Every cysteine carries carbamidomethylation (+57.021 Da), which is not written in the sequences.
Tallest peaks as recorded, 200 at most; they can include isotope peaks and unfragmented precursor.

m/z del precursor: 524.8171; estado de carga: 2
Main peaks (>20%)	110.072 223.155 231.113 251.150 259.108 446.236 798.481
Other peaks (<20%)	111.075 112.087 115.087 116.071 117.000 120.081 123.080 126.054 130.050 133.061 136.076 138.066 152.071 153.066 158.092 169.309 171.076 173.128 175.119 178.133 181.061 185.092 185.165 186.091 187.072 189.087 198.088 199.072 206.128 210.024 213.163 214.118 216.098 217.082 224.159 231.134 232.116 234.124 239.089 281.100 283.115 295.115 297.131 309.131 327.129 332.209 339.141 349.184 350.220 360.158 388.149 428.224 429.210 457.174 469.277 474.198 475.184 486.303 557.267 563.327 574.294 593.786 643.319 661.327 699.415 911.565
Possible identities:
* HLVNVPLTR (0.99)
PTMs: none
Elemental formula: C47H81N15O12
Explained intensity: 38%
Bonds covered: 5 of 8
Organism: Synechococcus elongatus
Precursor neutral mass: 1047.620 Da
Order not shown by the fragments: N4-V5, P6-T8
Interpreted peaks: 175.119 = y1+; 486.303 = y4+; 699.415 = y6+; 798.481 = y7+; 911.565 = y8+; 251.150 = b2+; 350.220 = b3+; 563.327 = b5+; 158.092 = y1-NH3+; 469.277 = y4-NH3+; 332.209 = b3-H2O+; 223.155 = a2+; 110.072 = imm. H; 112.087 = imm. R-NH3; 111.075 = imm. H iso1; 224.159 = a2+ iso1

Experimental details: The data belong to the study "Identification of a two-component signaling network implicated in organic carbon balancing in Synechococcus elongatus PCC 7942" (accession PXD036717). The analysed material came from Synechococcus elongatus PCC 7942 = FACHB-805. Experimental condition: strain: PCC 7942; material: cells; genotype: sucrose export strain (CscB-SPS); extract: streptavidin-enriched biotinylated proteins; comparison: ManS-APEX2 bait versus parent strain without fusion. Peptides were generated by digestion with trypsin. The mass spectrometer used for acquisition was Q Exactive. These are deconvoluted peaks, so an ion of higher charge, the precursor included, can appear at its 1+ m/z.